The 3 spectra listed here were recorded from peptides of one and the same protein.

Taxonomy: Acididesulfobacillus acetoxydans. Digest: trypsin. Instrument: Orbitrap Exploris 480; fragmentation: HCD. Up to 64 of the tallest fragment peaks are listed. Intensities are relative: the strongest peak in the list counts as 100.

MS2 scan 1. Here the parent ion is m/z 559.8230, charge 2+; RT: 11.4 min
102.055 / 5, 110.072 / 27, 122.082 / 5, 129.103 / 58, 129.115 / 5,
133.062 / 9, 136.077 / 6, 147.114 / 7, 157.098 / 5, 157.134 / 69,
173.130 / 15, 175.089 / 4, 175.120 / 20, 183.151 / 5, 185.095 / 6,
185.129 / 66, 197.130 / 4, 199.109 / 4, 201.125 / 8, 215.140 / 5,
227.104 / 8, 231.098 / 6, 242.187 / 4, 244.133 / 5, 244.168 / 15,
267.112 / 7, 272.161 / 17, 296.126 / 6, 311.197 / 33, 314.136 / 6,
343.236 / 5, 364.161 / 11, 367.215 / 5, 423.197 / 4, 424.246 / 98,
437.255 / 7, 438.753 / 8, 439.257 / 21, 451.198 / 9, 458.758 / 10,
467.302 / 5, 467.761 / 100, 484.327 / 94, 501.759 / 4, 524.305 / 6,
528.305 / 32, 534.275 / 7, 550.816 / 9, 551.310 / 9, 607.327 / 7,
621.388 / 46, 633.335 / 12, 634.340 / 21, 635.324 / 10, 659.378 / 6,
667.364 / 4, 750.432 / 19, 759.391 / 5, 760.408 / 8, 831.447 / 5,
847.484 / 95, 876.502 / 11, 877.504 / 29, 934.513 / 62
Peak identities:
immonium E 102.055
immonium H 110.072
immonium R 129.115
internal SP-CO 157.098
a2 157.134
internal LS-CO 173.130
y1 175.120
internal SP 185.095
b2 185.129
internal PV 197.130
internal PE-CO 199.109
internal LS 201.125
internal PE 227.104
a3 244.168
internal EH 267.112
b3 272.161
internal SPE-H2O 296.126
y5^2 311.197
internal SPE 314.136
internal PEH 364.161
y7^2 424.246
internal SPEH 451.198
y8-H2O^2 458.758
y4-NH3 467.302
y8^2 467.761
y4 484.327
y9^2 524.305
parent-H2O^2 550.816
parent-NH3^2 551.310
a6 607.327
y5 621.388
b6 635.324
y6 750.432
b8 831.447
y7 847.484
y8 934.513
Potential peptides:
  ALSPEHPVLR (near certain, 99%)

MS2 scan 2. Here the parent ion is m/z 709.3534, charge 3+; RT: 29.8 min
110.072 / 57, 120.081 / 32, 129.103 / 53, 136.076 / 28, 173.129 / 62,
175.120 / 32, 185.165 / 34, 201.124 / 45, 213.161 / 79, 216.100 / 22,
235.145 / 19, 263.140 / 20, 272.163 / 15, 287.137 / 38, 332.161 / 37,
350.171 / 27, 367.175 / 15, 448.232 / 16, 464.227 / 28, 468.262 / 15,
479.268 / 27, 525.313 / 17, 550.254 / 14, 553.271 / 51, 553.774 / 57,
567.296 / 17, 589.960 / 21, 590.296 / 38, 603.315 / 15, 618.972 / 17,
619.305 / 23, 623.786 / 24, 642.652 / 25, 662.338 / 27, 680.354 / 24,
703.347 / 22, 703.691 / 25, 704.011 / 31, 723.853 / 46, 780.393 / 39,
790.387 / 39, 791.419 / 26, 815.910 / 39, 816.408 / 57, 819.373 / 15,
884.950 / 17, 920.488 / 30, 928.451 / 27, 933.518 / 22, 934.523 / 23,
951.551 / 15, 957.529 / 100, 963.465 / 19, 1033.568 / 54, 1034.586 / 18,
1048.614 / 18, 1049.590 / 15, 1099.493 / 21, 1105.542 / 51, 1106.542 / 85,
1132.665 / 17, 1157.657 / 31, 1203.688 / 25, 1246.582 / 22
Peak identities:
immonium H 110.072
immonium F 120.081
a2 173.129
y1 175.120
b2 201.124
b3 272.163
internal ASHA 367.175
y4 448.232
y8^2 464.227
y10^2 550.254
b6 567.296
y17^3 618.972
y17^3+i 619.305
y11^2 623.786
y18^3 642.652
y6 662.338
parent-H2O^3 703.347
parent-NH3^3 703.691
y13^2 723.853
y14^2 780.393
y7 790.387
y15^2 815.910
y15^2+i 816.408
y18^2 963.465
y10 1099.493
y11 1246.582
Potential peptides:
  SLASHALSIFGDHQDVMAAR (near certain, 99%)

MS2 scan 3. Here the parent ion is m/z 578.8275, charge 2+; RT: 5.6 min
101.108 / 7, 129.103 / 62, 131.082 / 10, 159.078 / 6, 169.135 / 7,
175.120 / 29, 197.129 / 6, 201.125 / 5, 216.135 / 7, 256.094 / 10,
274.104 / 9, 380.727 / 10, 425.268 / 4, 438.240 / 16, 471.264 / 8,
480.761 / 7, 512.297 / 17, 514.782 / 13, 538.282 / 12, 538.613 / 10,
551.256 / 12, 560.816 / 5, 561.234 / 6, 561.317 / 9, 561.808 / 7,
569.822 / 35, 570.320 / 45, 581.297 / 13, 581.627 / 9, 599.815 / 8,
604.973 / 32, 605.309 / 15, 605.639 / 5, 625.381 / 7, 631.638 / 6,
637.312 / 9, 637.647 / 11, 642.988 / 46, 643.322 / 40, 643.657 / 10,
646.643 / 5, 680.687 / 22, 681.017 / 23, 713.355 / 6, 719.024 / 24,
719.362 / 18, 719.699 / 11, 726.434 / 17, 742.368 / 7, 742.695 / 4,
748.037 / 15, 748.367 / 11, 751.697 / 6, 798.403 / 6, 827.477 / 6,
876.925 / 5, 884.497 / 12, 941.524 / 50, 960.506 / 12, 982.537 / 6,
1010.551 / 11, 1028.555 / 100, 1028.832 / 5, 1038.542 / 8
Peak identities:
a1 101.108
y1 175.120
b2 216.135
y3 425.268
y9^2 471.264
y4 512.297
y10^2 514.782
parent-H2O^2 569.822
parent-NH3^2 570.320
y5 625.381
y6 726.434
y7 827.477
y8 884.497
y9 941.524
b10 982.537
y10-H2O 1010.551
y10 1028.555
Potential peptides:
  KSGGTTISHLR (near certain, 99%)

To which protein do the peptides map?
Pyruvate:ferredoxin oxidoreductase (DEACI_1074, A0A8S0WWS8).

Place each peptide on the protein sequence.
SLASHALSIFGDHQDVMAAR (115-134), ALSPEHPVLR (207-216), KSGGTTISHLR (458-468).

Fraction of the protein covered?
41 of its 1179 residues (3%).